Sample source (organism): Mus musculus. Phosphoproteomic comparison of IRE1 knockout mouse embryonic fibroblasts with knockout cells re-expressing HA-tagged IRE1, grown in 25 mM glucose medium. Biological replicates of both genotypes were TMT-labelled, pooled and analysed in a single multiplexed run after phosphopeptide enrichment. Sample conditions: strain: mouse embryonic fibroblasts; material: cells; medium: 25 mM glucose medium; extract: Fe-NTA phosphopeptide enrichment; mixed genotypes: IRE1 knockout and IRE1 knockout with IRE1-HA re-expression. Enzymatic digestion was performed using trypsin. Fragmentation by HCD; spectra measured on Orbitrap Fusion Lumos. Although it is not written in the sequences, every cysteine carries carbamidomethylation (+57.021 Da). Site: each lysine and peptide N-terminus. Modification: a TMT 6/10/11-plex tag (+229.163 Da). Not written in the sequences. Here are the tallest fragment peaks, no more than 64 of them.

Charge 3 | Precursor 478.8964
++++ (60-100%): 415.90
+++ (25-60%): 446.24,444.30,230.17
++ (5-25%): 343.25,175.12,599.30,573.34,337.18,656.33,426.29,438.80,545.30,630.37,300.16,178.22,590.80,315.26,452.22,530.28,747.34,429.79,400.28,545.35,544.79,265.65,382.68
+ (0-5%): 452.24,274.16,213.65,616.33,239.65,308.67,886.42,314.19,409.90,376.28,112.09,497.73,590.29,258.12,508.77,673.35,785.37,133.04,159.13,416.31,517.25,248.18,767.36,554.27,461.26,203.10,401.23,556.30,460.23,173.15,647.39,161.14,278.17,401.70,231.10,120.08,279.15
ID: LTEGCS(ph)FRR (0.99)
Modified residues: phosphorylation on S6; Backbone bonds with an ion: 6 of 8; Measured neutral mass: 1433.667 Da
Assignments:
175.12,y1
239.65,y3(2+)
343.25,b1
444.30,b2
573.34,b3
630.37,b4
314.19,y2-NH3
461.26,y3-NH3
274.16,y4-H3PO4(2+)
382.68,y6-H3PO4(2+)
497.73,y8-H3PO4(2+)
426.29,b2-H2O
315.26,a1
416.31,a2
545.35,a3
446.24,parent-H3PO4(3+)
112.09,immonium R-NH3
120.08,immonium F
133.04,immonium C(cam)
230.17,whole tag